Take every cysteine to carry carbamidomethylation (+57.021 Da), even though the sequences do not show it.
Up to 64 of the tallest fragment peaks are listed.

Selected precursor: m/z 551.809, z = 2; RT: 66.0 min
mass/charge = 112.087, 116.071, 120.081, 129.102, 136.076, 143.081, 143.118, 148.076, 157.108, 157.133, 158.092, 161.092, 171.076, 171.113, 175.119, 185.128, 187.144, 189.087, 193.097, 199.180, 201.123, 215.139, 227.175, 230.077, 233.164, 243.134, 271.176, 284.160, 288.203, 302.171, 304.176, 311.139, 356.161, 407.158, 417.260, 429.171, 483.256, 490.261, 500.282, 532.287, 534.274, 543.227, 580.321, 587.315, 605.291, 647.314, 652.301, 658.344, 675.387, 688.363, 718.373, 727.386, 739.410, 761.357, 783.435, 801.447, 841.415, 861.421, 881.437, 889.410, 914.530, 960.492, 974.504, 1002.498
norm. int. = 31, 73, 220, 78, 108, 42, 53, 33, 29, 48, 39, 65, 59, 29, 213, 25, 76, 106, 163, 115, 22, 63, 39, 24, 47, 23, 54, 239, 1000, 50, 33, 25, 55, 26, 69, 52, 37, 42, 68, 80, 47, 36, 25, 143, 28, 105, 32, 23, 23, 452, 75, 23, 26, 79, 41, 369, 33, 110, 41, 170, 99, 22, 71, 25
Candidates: {"STILTSPDLR": 0.99}
Molecular formula: C47H83N13O17; Monoisotopic mass: 1101.6030 Da; Protein: Aspartate aminotransferase, mitochondrial (GOT2, P12344); Protein positions: 328-337; Organism: Bos taurus; Order not fixed by the main ion series: S1-T2, P7-D8
Ions assigned:
175.119 y1 +R
288.203 y2 +L
500.282 y4 +PD
587.315 y5 +S
688.363 y6 +T
801.447 y7 +L
914.530 y8 +I
189.087 b2 +ST
302.171 b3 +I
157.108 y1-H2O
158.092 y1-NH3
271.176 y2-NH3
483.256 y4-NH3
783.435 y7-H2O
171.076 b2-H2O
284.160 b3-H2O
161.092 a2
187.144 TI-CO internal
199.180 IL-CO internal
215.139 TI internal
227.175 IL internal
112.087 immonium R-NH3

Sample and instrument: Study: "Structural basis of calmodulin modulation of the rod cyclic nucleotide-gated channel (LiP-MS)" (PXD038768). The analysed material came from Bos taurus. Sample details: material: rod outer segment membranes. The proteins had been digested by trypsin. Peptides were fragmented with HCD and the spectra were recorded on Orbitrap Exploris 480.